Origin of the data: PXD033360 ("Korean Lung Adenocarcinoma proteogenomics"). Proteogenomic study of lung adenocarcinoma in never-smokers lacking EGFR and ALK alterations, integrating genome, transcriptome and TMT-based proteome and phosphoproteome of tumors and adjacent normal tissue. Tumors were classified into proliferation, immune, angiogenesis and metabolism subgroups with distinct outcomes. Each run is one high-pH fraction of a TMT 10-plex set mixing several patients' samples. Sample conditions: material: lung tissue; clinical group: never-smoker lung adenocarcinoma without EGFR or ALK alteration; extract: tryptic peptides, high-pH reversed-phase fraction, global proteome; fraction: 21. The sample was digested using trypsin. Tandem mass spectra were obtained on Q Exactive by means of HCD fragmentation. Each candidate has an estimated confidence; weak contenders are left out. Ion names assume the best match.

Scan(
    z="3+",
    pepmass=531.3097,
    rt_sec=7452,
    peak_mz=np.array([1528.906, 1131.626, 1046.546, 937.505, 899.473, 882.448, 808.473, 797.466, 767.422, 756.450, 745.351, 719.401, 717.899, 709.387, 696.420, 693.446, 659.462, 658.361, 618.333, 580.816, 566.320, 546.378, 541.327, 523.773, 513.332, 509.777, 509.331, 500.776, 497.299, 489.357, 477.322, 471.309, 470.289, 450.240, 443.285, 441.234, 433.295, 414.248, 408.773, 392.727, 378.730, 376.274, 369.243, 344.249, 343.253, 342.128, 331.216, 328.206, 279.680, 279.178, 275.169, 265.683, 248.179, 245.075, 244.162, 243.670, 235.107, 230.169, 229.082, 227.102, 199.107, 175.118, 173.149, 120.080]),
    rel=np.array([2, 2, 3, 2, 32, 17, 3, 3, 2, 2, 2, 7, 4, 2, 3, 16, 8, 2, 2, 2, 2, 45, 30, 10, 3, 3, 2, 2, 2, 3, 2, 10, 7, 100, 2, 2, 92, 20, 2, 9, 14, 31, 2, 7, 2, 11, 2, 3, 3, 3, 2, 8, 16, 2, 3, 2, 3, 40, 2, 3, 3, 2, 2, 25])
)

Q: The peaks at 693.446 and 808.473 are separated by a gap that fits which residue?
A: The two peaks differ by 115.027; this matches aspartate (D), residue mass 115.027.

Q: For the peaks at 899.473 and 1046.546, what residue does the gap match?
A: Observed difference: 147.073. Matching residue: phenylalanine (F). Residue mass: 147.068.

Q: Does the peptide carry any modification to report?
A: Yes. Modification list: a TMT 6/10/11-plex tag on the N-terminus and a TMT 6/10/11-plex tag on K10.

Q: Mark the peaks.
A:
y1: 376.27
y2: 433.30
y3: 546.38
y4: 693.45
y5: 808.47
y6: 937.51
b2^2+: 244.16
b3^2+: 279.68
b4^2+: 328.21
b5^2+: 392.73
b6: 899.47
b6^2+: 450.24
b7: 1046.55
b7^2+: 523.77
b2-NH3: 470.29
b3-NH3: 541.33
b5-NH3: 767.42
b6-NH3: 882.45
b6-H2O^2+: 441.23
PE-CO internal: 199.11
PE internal: 227.10
ED internal: 245.08
PED internal: 342.13
F immonium: 120.08
intact tag: 230.17

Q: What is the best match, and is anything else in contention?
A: [+229.1629]-RTAPEDFLGK[+229.1629]
Probability: 0.99
Alternative assignments: none close
Likely interfering peptide: [+229.1629]-LGAPQTHLGLK[+229.1629] (3+, m/z 531.67): b3 471.31, y2 489.36, y4 659.46, b5 696.42, b6 797.47